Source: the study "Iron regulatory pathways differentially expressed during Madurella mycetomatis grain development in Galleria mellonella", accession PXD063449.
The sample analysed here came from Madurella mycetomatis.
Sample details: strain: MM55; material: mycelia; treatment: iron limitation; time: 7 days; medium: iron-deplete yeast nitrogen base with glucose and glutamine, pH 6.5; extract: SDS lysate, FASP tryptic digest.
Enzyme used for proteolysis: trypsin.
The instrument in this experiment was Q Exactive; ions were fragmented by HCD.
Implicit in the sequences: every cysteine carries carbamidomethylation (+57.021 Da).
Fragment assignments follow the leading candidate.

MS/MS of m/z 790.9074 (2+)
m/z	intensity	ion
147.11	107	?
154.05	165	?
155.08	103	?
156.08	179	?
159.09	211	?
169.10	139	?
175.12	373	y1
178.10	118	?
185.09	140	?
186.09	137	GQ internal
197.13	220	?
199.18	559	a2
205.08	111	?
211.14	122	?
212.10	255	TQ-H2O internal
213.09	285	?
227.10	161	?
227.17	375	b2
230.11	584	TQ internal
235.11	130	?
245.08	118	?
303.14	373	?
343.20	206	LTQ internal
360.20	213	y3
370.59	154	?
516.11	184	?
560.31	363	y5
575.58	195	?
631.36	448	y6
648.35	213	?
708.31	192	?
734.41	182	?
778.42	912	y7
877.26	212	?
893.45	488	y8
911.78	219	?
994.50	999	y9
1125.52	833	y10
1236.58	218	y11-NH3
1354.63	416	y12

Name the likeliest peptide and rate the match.
ILTQMTDFASLGQR, 99%

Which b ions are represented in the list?
b2.

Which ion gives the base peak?
m/z 994.50, ion y9, the last 9 residues (TDFASLGQR), charge 1+.